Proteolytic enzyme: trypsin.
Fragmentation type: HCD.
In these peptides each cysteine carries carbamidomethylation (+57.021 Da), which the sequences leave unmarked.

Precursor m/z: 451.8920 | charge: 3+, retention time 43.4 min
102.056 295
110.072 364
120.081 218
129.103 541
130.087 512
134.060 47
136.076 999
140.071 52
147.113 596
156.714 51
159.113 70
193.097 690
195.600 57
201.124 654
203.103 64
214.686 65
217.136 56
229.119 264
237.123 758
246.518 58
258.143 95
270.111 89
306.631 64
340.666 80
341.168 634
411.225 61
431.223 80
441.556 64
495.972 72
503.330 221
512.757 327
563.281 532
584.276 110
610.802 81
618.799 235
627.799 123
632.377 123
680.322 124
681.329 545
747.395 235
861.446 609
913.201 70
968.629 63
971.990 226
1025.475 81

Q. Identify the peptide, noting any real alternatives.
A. VETYNDESRIK [0.99]

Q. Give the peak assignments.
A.
147.113 y1 +K
503.330 y4 +SRI
632.377 y5 +E
747.395 y6 +D
861.446 y7 +N
431.223 y7 2+
512.757 y8 2+ +Y
563.281 y9 2+ +T
627.799 y10 2+ +E
229.119 b2 +VE
129.103 y1-H2O
130.087 y1-NH3
618.799 y10-H2O 2+
201.124 a2
102.056 imm E
136.076 imm Y

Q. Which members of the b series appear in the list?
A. b2.